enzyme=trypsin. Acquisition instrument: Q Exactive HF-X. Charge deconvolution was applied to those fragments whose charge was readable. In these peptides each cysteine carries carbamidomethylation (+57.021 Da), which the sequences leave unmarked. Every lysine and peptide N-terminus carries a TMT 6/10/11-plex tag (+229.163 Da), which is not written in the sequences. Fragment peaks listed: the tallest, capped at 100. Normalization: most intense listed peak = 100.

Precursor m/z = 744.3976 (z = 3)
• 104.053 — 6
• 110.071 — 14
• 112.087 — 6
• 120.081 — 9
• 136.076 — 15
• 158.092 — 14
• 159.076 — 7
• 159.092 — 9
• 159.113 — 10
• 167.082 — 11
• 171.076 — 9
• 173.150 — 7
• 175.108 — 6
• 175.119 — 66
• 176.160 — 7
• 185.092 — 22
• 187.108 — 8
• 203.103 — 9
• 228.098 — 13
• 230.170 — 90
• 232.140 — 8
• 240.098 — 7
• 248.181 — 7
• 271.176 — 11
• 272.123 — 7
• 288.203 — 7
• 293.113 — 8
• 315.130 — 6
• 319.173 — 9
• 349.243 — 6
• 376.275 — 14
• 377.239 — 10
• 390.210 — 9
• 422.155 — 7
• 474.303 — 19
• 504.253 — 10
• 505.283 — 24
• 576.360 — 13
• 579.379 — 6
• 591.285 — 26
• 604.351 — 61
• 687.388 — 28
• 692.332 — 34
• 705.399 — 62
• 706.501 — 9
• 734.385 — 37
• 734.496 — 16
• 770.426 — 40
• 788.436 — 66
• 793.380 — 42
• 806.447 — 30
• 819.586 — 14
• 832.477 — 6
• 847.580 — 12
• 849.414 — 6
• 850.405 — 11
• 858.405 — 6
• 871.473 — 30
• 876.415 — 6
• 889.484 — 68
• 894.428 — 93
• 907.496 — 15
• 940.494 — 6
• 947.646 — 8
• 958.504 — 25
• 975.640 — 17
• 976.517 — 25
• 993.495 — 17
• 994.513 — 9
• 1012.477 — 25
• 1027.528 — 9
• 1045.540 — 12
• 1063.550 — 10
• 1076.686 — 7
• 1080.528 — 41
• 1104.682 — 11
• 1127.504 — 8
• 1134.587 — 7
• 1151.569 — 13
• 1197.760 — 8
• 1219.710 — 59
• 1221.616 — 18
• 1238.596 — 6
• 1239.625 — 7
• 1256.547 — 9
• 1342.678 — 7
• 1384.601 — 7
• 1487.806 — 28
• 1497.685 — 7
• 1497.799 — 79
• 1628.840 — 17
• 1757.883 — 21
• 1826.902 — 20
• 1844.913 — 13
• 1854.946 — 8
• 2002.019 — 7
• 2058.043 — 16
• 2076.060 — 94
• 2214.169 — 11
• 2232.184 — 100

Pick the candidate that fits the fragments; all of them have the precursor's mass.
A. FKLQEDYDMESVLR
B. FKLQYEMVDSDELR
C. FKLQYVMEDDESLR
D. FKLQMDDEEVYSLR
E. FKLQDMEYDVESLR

It's A: FKLQEDYDMESVLR.

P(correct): 99%
What each peak is:
175.12,y1
288.20,y2
474.30,y4
734.39,y6
849.41,y7
1012.48,y8
1127.50,y9
1256.55,y10
1384.60,y11
1497.69,y12
1854.95,y13
377.24,b1
734.50,b2
847.58,b3
975.64,b4
1104.68,b5
1219.71,b6
1497.80,b8
1628.84,b9
1757.88,b10
1844.91,b11
158.09,y1-NH3
271.18,y2-NH3
1826.90,b11-H2O
349.24,a1
706.50,a2
819.59,a3
947.65,a4
1076.69,a5
104.05,imm M
112.09,imm R-NH3
120.08,imm F
136.08,imm Y
230.17,tag ion